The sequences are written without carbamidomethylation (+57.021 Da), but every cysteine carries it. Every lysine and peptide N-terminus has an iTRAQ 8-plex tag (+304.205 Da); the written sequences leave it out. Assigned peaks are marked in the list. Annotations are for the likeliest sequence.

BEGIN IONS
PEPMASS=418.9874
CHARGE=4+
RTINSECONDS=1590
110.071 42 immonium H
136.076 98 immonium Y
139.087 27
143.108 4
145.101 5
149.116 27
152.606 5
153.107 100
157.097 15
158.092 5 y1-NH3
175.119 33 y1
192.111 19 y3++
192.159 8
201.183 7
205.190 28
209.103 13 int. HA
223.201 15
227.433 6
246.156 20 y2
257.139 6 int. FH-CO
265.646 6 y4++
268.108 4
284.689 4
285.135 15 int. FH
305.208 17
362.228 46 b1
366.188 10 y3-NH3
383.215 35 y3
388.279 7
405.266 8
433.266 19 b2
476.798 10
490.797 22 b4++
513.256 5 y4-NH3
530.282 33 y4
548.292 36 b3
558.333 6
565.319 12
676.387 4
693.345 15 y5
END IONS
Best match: GADKYFHAR
Certainty: 99%
Close rivals: nothing close
Modified residues: only the fixed ones
Chemical formula: C62[13C]14H117N21[15N]2O19
Calculated monoisotopic mass: 1671.9306 Da
Precursor mass error: -6.1 ppm
Explained intensity: 60%
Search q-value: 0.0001
Precursor neutral mass: 1671.920 Da

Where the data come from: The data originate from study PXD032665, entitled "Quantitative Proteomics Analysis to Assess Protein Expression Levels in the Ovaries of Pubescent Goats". Species sampled: Capra hircus. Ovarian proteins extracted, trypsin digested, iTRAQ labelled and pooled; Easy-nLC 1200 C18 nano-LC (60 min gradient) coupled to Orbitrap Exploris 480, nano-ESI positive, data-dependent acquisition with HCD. Experimental condition: strain: Anhui white goat; material: ovary; itraq mix: prepubertal and pubertal ovaries. Protease used: trypsin.